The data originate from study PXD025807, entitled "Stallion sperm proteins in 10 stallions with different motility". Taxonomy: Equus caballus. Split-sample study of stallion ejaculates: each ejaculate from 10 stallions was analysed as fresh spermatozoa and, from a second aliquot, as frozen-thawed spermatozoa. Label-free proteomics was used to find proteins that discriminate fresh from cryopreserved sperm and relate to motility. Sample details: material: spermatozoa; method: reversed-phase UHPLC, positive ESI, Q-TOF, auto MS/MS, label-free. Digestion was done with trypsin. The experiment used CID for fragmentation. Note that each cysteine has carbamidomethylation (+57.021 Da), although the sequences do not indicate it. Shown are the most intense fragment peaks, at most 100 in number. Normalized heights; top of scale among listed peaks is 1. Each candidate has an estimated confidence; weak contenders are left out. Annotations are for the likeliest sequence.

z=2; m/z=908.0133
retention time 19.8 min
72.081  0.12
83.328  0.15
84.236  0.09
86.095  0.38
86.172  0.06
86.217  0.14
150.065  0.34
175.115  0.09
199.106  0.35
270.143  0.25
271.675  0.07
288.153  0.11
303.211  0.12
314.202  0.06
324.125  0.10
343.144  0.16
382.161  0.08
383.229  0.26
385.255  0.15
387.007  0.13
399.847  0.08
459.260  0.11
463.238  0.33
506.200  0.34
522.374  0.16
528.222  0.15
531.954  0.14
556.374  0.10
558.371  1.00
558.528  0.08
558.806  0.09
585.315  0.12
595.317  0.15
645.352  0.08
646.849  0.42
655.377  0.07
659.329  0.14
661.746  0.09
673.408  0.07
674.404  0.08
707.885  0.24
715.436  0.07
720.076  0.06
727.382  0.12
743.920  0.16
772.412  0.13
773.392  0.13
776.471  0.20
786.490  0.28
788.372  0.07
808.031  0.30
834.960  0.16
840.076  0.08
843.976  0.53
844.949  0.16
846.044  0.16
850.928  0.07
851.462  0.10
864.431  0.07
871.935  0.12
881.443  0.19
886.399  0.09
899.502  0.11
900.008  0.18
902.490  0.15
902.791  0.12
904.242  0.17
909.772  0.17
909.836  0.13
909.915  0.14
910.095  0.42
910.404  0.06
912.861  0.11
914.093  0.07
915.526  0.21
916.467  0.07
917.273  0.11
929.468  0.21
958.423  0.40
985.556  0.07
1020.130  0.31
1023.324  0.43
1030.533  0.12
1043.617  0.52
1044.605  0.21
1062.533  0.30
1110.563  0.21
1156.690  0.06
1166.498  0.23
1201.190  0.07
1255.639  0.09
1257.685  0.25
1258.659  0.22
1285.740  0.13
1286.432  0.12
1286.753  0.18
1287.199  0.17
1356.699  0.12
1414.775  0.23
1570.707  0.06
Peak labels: 303.21: y(2) +RK, 558.37: y(5) +VGV, 673.41: y(6) +D, 786.49: y(7) +I, 915.53: y(8) +E, 1043.62: y(9) +K, 1156.69: y(10) +L, 1285.74: y(11) +E, 1414.78: y(12) +E, 707.89: y(12)^2+, 851.46: y(15)^2+ +SSI, 288.15: b(3) +LSS, 659.33: b(6) +IEE, 772.41: b(7) +L, 1356.70: b(12), 834.96: b(15)^2+ +GVR, 385.26: y(3)-NH3, 655.38: y(6)-H2O, 270.14: b(3)-H2O, 383.23: b(4)-H2O, 899.50: p-NH3^2+, 72.08: imm. V, 86.10: imm. L/I, 900.01: p-NH3^2+ iso1, 1286.75: y(11) iso1
ID: LSSIEELKEIDVGVRK
Probability correct: 99%
Mods: none
Formula: C79H139N21O27
Calculated monoisotopic mass: 1814.0149 Da
Error: -1.6 ppm
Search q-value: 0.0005
Protein's organism: Equus caballus
Measured neutral mass: 1814.012 Da
Order not shown by the fragments: G13-V14